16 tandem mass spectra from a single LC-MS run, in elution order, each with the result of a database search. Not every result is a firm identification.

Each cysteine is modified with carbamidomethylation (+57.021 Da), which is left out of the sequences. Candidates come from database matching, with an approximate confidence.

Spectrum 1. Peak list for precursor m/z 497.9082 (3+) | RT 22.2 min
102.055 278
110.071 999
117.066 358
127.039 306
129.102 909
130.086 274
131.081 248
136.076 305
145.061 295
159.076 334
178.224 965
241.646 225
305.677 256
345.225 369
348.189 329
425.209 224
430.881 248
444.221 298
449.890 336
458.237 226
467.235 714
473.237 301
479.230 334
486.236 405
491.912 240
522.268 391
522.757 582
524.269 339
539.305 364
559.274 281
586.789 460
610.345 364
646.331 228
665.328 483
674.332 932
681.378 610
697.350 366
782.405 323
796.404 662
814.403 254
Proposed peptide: GSGTQQHDAAGHGIR (prob. 0.99)
Monoisotopic mass: 1490.6975 Da
Bond coverage: 9 of 14
Residues whose order the peaks leave open: G1-S2, T4-Q6, G13-R15
Annotated peaks: 110.07 imm. H | 117.07 a2 | 131.08 int. GT-CO | 145.06 b2 | 159.08 int. GT | 241.65 y4++ | 305.68 y6++ | 345.23 y3 | 430.88 y12+++ | 449.89 y13+++ | 458.24 y9-H2O++ | 467.24 y9++ | 522.76 y10-NH3++ | 539.31 y5 | 586.79 y11-NH3++ | 610.35 y6 | 665.33 y13-H2O++ | 674.33 y13++ | 681.38 y7 | 796.40 y8

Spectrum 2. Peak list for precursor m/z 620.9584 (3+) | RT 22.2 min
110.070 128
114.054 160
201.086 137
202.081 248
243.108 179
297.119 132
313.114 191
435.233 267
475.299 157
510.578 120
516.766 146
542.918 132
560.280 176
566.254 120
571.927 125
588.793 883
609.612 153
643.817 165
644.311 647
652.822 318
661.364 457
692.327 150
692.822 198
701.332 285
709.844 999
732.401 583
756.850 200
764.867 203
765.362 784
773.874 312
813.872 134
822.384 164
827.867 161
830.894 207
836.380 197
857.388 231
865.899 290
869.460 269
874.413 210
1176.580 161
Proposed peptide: (ac)-ASNQNQGSYHAGETKAR (prob. 0.99)
Monoisotopic mass: 1859.8511 Da
Bond coverage: 12 of 16
Residues whose order the peaks leave open: G12-E13, T14-R17
Annotated peaks: 110.07 imm. H | 114.05 b1 | 201.09 b2 | 202.08 int. SN | 243.11 int. NQ | 297.12 b3-H2O | 435.23 y8++ | 475.30 y4 | 516.77 y9++ | 560.28 y10++ | 588.79 y11++ | 643.82 y12-H2O++ | 644.31 y12-NH3++ | 652.82 y12++ | 661.36 y6 | 701.33 y13-NH3++ | 709.84 y13++ | 732.40 y7 | 764.87 y14-H2O++ | 765.36 y14-NH3++ | 773.87 y14++ | 822.38 y15-NH3++ | 830.89 y15++ | 865.90 y16-NH3++ | 869.46 y8 | 874.41 y16++ | 1176.58 y11

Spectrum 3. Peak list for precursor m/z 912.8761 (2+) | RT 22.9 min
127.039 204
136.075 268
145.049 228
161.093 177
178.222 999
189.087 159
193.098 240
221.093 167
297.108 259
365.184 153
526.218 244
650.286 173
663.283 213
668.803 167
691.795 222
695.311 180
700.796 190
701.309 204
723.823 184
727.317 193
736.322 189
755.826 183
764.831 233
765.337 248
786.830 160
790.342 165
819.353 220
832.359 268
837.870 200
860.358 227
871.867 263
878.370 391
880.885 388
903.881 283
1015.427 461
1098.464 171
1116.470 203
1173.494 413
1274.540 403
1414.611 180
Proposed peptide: STGTGM(ox)TGTHGTGHTAGYD (prob. 0.99)
Monoisotopic mass: 1823.7381 Da
Bond coverage: 11 of 18
Residues whose order the peaks leave open: S1-T2, G3-M6, G11-G13, Y18-D19
Annotated peaks: 136.08 imm. Y | 161.09 a2 | 189.09 b2 | 193.10 int. GY-CO | 221.09 int. GY | 297.11 y2 | 526.22 y5 | 663.28 y6 | 691.80 b15-H2O++ | 700.80 b15++ | 727.32 b16-H2O++ | 736.32 b16++ | 755.83 b17-H2O++ | 764.83 b17++ | 765.34 b17++ M+1 | 860.36 y9-H2O | 878.37 y9 | 880.89 parent-CH4SO++ | 903.88 parent-H2O++ | 1015.43 y10 | 1098.46 y11-H2O | 1116.47 y11 | 1173.49 y12 | 1274.54 y13 | 1414.61 y15-CH4SO

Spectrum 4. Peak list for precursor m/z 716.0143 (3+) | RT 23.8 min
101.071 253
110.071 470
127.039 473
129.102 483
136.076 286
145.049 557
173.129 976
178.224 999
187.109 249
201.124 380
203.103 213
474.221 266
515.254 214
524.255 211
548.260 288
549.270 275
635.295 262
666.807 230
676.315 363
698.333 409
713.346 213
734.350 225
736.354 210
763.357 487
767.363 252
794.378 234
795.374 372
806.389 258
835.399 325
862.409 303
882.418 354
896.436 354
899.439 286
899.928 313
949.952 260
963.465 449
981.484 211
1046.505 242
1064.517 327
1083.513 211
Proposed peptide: TVSPHQGQQTTVSPHQGQQT (prob. 0.45); else VSPHQGQQTTVSPHQGQQTT (prob. 0.40)
More than one sequence is compatible with the scan.
Annotated peaks for the leading candidate: 101.07 imm. Q | 110.07 imm. H | 173.13 a2 | 201.12 b2 | 524.26 b10-NH3++ | 548.26 int. PHQGQ | 676.32 int. PHQGQQ | 698.33 y6 | 795.37 y7 | 835.40 b8 | 882.42 y8 | 949.95 b18++ | 963.47 b9 | 981.48 y9 | 1046.51 b10-H2O | 1064.52 b10

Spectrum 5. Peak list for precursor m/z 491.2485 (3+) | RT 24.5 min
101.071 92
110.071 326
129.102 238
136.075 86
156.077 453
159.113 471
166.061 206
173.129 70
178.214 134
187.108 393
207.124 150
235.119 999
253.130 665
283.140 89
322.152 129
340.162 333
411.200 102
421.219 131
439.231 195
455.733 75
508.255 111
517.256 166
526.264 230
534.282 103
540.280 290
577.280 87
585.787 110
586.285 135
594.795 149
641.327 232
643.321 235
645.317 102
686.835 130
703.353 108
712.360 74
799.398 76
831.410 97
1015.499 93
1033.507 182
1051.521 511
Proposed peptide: VSPHPGQQTTVSPH (prob. 0.99)
Monoisotopic mass: 1470.7215 Da
Bond coverage: 11 of 13
Residues whose order the peaks leave open: P5-Q7
Annotated peaks: 101.07 imm. Q | 110.07 imm. H | 156.08 y1 | 159.11 a2 | 187.11 b2 | 235.12 y2-H2O | 253.13 y2 | 283.14 int. PGQ | 322.15 y3-H2O | 340.16 y3 | 411.20 int. PGQQ | 421.22 b4 | 439.23 y4 | 508.26 b10-H2O++ | 517.26 b10++ | 526.26 y10++ | 540.28 y5 | 585.79 y11-H2O++ | 586.29 y11-NH3++ | 594.80 y11++ | 641.33 y6 | 643.32 y12++ | 686.84 y13++ | 703.35 b7 | 831.41 b8 | 1015.50 b10-H2O | 1033.51 b10 | 1051.52 y10

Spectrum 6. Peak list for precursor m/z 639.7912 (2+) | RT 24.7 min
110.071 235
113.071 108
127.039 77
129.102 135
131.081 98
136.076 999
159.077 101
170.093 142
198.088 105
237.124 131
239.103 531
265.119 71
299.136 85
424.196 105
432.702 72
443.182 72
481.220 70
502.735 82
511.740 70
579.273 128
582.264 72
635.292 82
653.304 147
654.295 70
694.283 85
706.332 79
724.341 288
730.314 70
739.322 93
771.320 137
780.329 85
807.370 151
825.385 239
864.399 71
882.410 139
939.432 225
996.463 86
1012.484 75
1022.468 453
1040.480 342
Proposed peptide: GTGAHGTAATGGTYG (prob. 0.99)
Monoisotopic mass: 1277.5636 Da
Bond coverage: 10 of 14
Residues whose order the peaks leave open: G1-T2, G3-H5, Y14-G15
Annotated peaks: 110.07 imm. H | 131.08 a2 | 136.08 imm. Y | 159.08 b2 | 198.09 b3-H2O | 237.12 int. TY-CO | 239.10 y2 | 265.12 int. TY | 424.20 b5 | 432.70 b11-H2O++ | 481.22 b6 | 511.74 b13-H2O++ | 582.26 b7 | 635.29 b8-H2O | 653.30 b8 | 706.33 b9-H2O | 724.34 b9 | 807.37 b10-H2O | 825.39 b10 | 864.40 b11-H2O | 882.41 b11 | 939.43 b12 | 1012.48 a13 | 1022.47 b13-H2O | 1040.48 b13

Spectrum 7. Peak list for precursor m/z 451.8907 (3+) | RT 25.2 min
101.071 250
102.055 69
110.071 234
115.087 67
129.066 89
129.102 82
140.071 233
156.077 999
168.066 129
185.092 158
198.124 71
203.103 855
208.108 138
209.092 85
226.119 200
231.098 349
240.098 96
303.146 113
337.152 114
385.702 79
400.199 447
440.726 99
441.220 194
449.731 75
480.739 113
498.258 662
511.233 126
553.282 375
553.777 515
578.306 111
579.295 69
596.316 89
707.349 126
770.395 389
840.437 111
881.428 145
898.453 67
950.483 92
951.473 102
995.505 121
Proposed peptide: TEQPQGGKQPFH (prob. 0.99)
Monoisotopic mass: 1352.6473 Da
Bond coverage: 7 of 11
Residues whose order the peaks leave open: T1-E2, G6-Q9
Annotated peaks: 101.07 imm. Q | 102.06 imm. E | 110.07 imm. H | 156.08 y1 | 198.12 int. QP-CO | 203.10 a2 | 226.12 int. QP | 231.10 b2 | 303.15 y2 | 385.70 y7++ | 400.20 y3 | 441.22 y8-NH3++ | 449.73 y8++ | 498.26 y9++ | 511.23 y4-NH3 | 553.78 y10-NH3++ | 596.32 int. PQGGKQ | 770.40 y7 | 881.43 y8-NH3 | 898.45 y8 | 995.51 y9

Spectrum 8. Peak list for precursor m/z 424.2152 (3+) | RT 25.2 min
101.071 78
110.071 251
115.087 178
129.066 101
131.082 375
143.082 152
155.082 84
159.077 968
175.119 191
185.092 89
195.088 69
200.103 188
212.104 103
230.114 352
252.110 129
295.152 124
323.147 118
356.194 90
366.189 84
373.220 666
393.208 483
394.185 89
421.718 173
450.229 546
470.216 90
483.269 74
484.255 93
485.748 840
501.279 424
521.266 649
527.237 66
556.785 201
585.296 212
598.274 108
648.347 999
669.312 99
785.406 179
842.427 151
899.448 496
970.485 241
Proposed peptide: TGAAAGGHFQPTR (prob. 0.99)
Monoisotopic mass: 1269.6214 Da
Bond coverage: 11 of 12
Residues whose order the peaks leave open: P11-T12
Annotated peaks: 101.07 imm. Q | 110.07 imm. H | 115.09 int. AA-CO | 129.07 int. GA | 131.08 a2 | 143.08 int. AA | 159.08 b2 | 175.12 y1 | 195.09 int. GH | 200.10 int. GAA | 212.10 b3-H2O | 230.11 b3 | 252.11 int. GGH | 323.15 int. AGGH | 356.19 y3-NH3 | 373.22 y3 | 393.21 y6++ | 421.72 y7++ | 450.23 y8++ | 470.22 int. GHFQ | 483.27 y4-H2O | 484.26 y4-NH3 | 485.75 y9++ | 501.28 y4 | 521.27 y10++ | 556.79 y11++ | 585.30 y12++ | 648.35 y5 | 785.41 y6 | 842.43 y7 | 899.45 y8 | 970.49 y9

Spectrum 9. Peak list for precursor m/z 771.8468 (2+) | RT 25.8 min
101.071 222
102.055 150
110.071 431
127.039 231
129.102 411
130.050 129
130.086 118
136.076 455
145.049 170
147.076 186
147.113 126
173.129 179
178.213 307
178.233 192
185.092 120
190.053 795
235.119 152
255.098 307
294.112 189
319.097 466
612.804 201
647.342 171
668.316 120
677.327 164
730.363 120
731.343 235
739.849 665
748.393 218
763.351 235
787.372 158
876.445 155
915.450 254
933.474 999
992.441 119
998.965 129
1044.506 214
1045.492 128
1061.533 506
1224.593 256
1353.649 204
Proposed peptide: (ac)-M(ox)EYQGQTGRATDK (prob. 0.99)
Monoisotopic mass: 1541.6780 Da
Bond coverage: 8 of 12
Residues whose order the peaks leave open: G8-D12
Annotated peaks: 101.07 imm. Q | 102.06 imm. E | 129.10 y1-H2O | 130.09 y1-NH3 | 136.08 imm. Y | 147.11 y1 | 190.05 b1 | 255.10 b2-CH4SO | 319.10 b2 | 612.80 y11++ | 647.34 y6 | 668.32 y12-H2O++ | 677.33 y12++ | 739.85 parent-CH4SO++ | 748.39 y7 | 876.45 y8 | 915.45 y9-H2O | 933.47 y9 | 1044.51 y10-NH3 | 1061.53 y10 | 1224.59 y11 | 1353.65 y12

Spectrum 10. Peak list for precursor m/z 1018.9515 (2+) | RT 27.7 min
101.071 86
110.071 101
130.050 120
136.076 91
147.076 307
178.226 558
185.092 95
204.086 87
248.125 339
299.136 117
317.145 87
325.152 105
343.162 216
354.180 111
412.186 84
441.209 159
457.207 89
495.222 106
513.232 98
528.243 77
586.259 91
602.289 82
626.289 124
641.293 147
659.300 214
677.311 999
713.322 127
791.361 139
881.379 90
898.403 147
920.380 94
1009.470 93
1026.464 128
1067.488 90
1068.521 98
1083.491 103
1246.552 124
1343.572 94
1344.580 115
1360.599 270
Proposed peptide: SPQQSGQGQQGYNPSGTSTQ (prob. 0.99)
Monoisotopic mass: 2035.8831 Da
Bond coverage: 11 of 19
Residues whose order the peaks leave open: S1-P2, G6-Q7, G8-Q9, P14-S18
Annotated peaks: 101.07 imm. Q | 130.05 y1-NH3 | 136.08 imm. Y | 147.08 y1 | 185.09 b2 | 248.13 y2 | 299.14 int. NPS | 317.15 y3-H2O | 343.16 int. PSGT | 354.18 int. PQQ | 441.21 b4 | 528.24 b5 | 626.29 int. PQQSGQ | 659.30 y7-H2O | 677.31 y7 | 713.32 b7 | 791.36 y8 | 881.38 b9-NH3 | 898.40 b9 | 1026.46 b10 | 1083.49 b11 | 1246.55 b12 | 1343.57 b13-NH3 | 1344.58 b13-NH3 M+1 | 1360.60 b13

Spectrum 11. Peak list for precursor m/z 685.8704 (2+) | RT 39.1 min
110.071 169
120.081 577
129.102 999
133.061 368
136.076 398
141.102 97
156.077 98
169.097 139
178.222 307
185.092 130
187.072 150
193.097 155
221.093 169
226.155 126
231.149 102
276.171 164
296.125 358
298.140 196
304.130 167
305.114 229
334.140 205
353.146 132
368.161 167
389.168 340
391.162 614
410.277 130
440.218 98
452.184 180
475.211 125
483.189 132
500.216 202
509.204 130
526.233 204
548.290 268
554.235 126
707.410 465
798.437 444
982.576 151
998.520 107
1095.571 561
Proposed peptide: KFPAEPKLAPSDA (prob. 0.90)
Monoisotopic mass: 1369.7242 Da
Bond coverage: 3 of 12
Residues whose order the peaks leave open: K1-F2, A4-A9, P10-A13
Annotated peaks: 120.08 imm. F | 187.07 y2-H2O | 276.17 b2 | 298.14 int. PAE | 389.17 y4 | 410.28 int. PKLA | 548.29 y11++ | 982.58 b9 | 998.52 y10 | 1095.57 y11

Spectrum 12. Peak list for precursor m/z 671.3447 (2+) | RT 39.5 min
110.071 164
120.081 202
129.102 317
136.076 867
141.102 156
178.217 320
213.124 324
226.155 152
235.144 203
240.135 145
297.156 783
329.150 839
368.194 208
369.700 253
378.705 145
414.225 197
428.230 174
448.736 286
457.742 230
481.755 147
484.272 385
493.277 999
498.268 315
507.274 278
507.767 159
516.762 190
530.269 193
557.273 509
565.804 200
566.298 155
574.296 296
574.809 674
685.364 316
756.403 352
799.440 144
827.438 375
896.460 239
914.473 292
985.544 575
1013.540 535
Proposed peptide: ERAAEKAASVYF (prob. 0.99)
Monoisotopic mass: 1340.6725 Da
Bond coverage: 7 of 11
Residues whose order the peaks leave open: E1-A4, Y11-F12
Annotated peaks: 120.08 imm. F | 136.08 imm. Y | 329.15 y2 | 369.70 b7-H2O++ | 378.71 b7++ | 414.23 b8++ | 428.23 b4 | 448.74 b9-H2O++ | 457.74 b9++ | 498.27 b10-H2O++ | 507.27 b10++ | 557.27 b5 | 685.36 b6 | 756.40 b7 | 799.44 a8 | 827.44 b8 | 896.46 b9-H2O | 914.47 b9 | 985.54 a10 | 1013.54 b10

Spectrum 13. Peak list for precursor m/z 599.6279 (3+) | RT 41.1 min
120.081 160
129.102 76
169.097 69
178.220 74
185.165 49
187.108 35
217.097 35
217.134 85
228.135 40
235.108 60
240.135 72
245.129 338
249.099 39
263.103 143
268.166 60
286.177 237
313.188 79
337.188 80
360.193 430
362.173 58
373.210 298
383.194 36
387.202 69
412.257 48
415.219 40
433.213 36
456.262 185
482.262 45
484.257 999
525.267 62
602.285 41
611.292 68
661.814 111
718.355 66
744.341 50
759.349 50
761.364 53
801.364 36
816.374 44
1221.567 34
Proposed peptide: FDVITGDDGRTKASDVT (prob. 0.90)
Monoisotopic mass: 1795.8588 Da
Bond coverage: 5 of 16
Residues whose order the peaks leave open: F1-D2, G6-D7, D8-T17
Annotated peaks: 120.08 imm. F | 235.11 a2 | 263.10 b2 | 362.17 b3 | 525.27 y10++ | 602.29 y12-H2O++ | 611.29 y12++ | 661.81 y13++ | 718.36 y14++ | 1221.57 y12

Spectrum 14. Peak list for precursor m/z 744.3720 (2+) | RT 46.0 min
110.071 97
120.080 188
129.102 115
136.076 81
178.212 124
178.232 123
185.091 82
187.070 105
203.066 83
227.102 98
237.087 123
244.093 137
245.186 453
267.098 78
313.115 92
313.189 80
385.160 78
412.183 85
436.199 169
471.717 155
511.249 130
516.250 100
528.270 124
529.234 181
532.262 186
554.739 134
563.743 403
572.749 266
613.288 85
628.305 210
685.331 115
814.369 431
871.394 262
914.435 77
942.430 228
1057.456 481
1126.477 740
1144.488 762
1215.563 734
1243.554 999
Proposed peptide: VRGEGEGEGADSVLL (prob. 0.99)
Monoisotopic mass: 1486.7264 Da
Bond coverage: 8 of 14
Residues whose order the peaks leave open: V1-E6
Annotated peaks: 187.07 int. GE | 203.07 int. DS | 244.09 int. GEG | 245.19 y2 | 436.20 b9++ | 471.72 b10++ | 529.23 b11++ | 563.74 b12-H2O++ | 572.75 b12++ | 628.31 b6 | 685.33 b7 | 814.37 b8 | 871.39 b9 | 914.44 a10 | 942.43 b10 | 1057.46 b11 | 1126.48 b12-H2O | 1144.49 b12 | 1215.56 a13 | 1243.55 b13

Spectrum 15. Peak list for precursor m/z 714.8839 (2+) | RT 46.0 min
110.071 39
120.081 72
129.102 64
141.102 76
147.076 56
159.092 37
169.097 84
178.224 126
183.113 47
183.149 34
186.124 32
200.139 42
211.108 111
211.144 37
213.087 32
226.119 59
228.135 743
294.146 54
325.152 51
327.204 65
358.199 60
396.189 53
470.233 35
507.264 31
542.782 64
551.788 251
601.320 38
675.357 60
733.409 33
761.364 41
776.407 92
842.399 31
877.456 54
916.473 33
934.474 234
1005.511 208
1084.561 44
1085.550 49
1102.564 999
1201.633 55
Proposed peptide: INVPAGTTSGRVWA (prob. 0.99)
Monoisotopic mass: 1427.7521 Da
Bond coverage: 7 of 13
Residues whose order the peaks leave open: I1-N2, S9-A14
Annotated peaks: 141.10 int. PA-CO | 159.09 imm. W | 169.10 int. PA | 200.14 a2 | 211.11 b2-NH3 | 226.12 int. PAG | 228.14 b2 | 327.20 b3 | 542.78 y11-H2O++ | 551.79 y11++ | 601.32 y12++ | 675.36 y6 | 776.41 y7 | 877.46 y8 | 934.47 y9 | 1005.51 y10 | 1084.56 y11-H2O | 1102.56 y11 | 1201.63 y12

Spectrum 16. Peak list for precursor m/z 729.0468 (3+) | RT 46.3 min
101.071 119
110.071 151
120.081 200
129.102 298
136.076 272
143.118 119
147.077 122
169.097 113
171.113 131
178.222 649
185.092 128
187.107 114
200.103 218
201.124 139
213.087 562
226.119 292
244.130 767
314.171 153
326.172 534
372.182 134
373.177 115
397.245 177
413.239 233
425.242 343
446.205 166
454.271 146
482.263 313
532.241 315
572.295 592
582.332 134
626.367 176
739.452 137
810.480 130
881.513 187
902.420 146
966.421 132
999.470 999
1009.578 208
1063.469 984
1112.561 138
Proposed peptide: VAKAQQLAAQLPAM(ox)CRLEGGG (prob. 0.90)
Monoisotopic mass: 2184.1143 Da
Bond coverage: 8 of 20
Residues whose order the peaks leave open: V1-A2, K3-Q6, A13-G21
Annotated peaks: 101.07 imm. Q | 143.12 a2 | 171.11 b2 | 532.24 y10++ | 626.37 b6 | 739.45 b7 | 810.48 b8 | 881.51 b9 | 902.42 y9-CH4SO | 966.42 y9 | 999.47 y10-CH4SO | 1009.58 b10 | 1063.47 y10 | 1112.56 y11-CH4SO

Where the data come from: Organisms in this study: Hordeum vulgare subsp. vulgare and Komagataella phaffii. The study characterises the cleavage specificity of recombinant barley endoprotease B, secreted by Komagataella phaffii, in four brewing matrices (raw barley, malt, wort and beer). Matrix extracts were incubated in triplicate with the enzyme or with water as a reference. Released peptides were analysed by peptidomics to derive cleavage motifs and gluten peptide hydrolysis. There was no protease digestion in this experiment. MS2 spectra: HCD, acquired on Orbitrap Fusion Lumos.